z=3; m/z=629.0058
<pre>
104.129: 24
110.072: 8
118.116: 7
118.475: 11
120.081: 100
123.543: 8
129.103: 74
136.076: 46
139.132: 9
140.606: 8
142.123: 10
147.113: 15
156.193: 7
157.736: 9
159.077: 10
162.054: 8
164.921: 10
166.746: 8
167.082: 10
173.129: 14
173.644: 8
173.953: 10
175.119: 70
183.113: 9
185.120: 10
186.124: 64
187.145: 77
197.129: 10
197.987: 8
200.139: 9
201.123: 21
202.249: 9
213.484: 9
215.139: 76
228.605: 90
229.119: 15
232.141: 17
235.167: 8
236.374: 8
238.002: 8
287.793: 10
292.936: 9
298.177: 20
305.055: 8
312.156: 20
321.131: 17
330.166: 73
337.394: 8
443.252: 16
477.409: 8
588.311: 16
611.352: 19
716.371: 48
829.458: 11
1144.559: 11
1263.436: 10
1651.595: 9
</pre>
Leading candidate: ITDIIGKEEGLGAE(cam)NLR (confidence 70%); alternatively another sequence or form (confidence 30%)
Neutral mass: 1883.996 Da
Assignments:
<pre>
104.129: 24 [?]
110.072: 8 [?]
118.116: 7 [?]
118.475: 11 [?]
120.081: 100 [?]
123.543: 8 [?]
129.103: 74 [?]
136.076: 46 [?]
139.132: 9 [?]
140.606: 8 [?]
142.123: 10 [?]
147.113: 15 [?]
156.193: 7 [?]
157.736: 9 [?]
159.077: 10 [?]
162.054: 8 [?]
164.921: 10 [?]
166.746: 8 [?]
167.082: 10 [?]
173.129: 14 [?]
173.644: 8 [?]
173.953: 10 [?]
175.119: 70 [y(1)]
183.113: 9 [?]
185.120: 10 [?]
186.124: 64 [?]
187.145: 77 [a(2)]
197.129: 10 [b(2)-H2O]
197.987: 8 [?]
200.139: 9 [?]
201.123: 21 [?]
202.249: 9 [?]
213.484: 9 [?]
215.139: 76 [b(2)]
228.605: 90 [?]
229.119: 15 [?]
232.141: 17 [?]
235.167: 8 [?]
236.374: 8 [?]
238.002: 8 [?]
287.793: 10 [?]
292.936: 9 [?]
298.177: 20 [?]
305.055: 8 [?]
312.156: 20 [b(3)-H2O]
321.131: 17 [?]
330.166: 73 [b(3)]
337.394: 8 [?]
443.252: 16 [b(4)]
477.409: 8 [?]
588.311: 16 [y(4)]
611.352: 19 [?]
716.371: 48 [y(6)]
829.458: 11 [y(7)]
1144.559: 11 [y(10)]
1263.436: 10 [?]
1651.595: 9 [?]
</pre>

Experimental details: Derived from Mus musculus. Digested with trypsin. Acquired on Q Exactive HF. Where isotope peaks gave a fragment's charge, it was converted to its singly charged m/z.